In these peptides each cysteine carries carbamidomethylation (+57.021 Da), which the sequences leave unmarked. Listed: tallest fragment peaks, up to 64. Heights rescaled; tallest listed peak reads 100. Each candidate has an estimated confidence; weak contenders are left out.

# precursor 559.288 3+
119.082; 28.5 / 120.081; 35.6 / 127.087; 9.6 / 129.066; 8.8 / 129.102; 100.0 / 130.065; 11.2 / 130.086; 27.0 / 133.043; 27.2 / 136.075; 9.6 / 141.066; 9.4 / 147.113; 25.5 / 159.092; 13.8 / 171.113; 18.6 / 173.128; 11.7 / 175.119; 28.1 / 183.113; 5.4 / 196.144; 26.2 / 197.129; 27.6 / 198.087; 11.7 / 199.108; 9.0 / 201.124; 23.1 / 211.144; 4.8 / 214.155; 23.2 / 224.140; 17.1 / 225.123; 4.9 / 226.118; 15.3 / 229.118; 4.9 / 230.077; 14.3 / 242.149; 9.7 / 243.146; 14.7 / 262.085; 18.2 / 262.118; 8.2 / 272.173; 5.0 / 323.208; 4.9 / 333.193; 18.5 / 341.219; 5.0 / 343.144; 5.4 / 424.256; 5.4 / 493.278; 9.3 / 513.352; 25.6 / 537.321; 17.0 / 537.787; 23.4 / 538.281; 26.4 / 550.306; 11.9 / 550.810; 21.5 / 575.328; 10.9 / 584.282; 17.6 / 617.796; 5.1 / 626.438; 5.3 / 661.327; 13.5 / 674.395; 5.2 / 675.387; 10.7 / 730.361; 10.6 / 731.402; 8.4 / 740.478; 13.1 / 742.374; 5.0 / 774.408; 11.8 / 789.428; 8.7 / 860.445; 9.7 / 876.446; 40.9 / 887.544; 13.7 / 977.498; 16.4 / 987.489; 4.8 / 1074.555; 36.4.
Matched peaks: 129.10: y1-H2O; 130.09: y1-NH3; 133.04: imm(C(cam)); 147.11: y1; 159.09: imm(W); 214.16: a2; 224.14: b2-H2O; 225.12: b2-NH3; 242.15: b2; 323.21: b3-H2O; 333.19: y2; 341.22: b3; 424.26: b4-H2O; 537.79: y9++; 575.33: y4; 584.28: b5-H2O; 617.80: y10++; 674.40: y5; 774.41: y13++; 789.43: y6; 876.45: y7; 977.50: y8; 1074.56: y9
Assignment: QLVTCPTSDVNKWK
Assignment confidence: 0.99
Modified residues: only the fixed ones | Elemental formula: C73H118N20O23S | Calculated monoisotopic mass: 1674.8399 Da | Share of listed intensity explained: 45% | Organism: Dreissena polymorpha | Observed mass: 1674.842 Da

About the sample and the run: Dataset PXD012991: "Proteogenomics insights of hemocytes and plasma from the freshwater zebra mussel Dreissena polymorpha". Organism: Dreissena polymorpha. Proteins were digested with trypsin. MS/MS acquired on Q Exactive.